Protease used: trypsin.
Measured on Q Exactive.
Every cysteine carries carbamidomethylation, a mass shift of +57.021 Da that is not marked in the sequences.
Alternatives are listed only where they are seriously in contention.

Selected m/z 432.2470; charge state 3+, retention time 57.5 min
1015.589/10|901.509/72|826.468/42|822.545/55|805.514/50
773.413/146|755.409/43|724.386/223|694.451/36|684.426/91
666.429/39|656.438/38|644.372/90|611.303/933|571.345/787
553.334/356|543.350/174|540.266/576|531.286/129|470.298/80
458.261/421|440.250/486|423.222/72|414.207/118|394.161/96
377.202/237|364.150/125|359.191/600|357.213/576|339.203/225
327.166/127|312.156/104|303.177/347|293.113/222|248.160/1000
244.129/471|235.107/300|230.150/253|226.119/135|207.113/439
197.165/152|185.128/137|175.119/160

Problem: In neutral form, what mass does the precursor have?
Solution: 1293.719 Da, found by subtracting 1.00728 from the m/z and multiplying the difference by 3.

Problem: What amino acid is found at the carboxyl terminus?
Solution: Lysine, i.e. K.

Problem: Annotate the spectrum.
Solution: 248.160 y2 +TK | 377.202 y3 +E | 540.266 y4 +Y | 611.303 y5 +A | 724.386 y6 +L | 244.129 b2 +KD | 357.213 b3 +I | 458.261 b4 +T | 571.345 b5 +L | 684.426 b6 +L | 230.150 y2-18 | 359.191 y3-18 | 226.119 b2-18 | 339.203 b3-18 | 440.250 b4-18 | 553.334 b5-18 | 901.509 b8-17 | 543.350 a5 | 656.438 a6 | 185.128 int LA | 207.113 int AY-28 | 235.107 int AY | 293.113 int YE | 364.150 int AYE | 394.161 int YET

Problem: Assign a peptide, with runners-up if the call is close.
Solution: {"KDITLLAYETK": "98%"}

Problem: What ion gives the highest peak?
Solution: The peak at m/z 248.160 is the ion y2, which here means the last 2 residues (TK), charge 1+.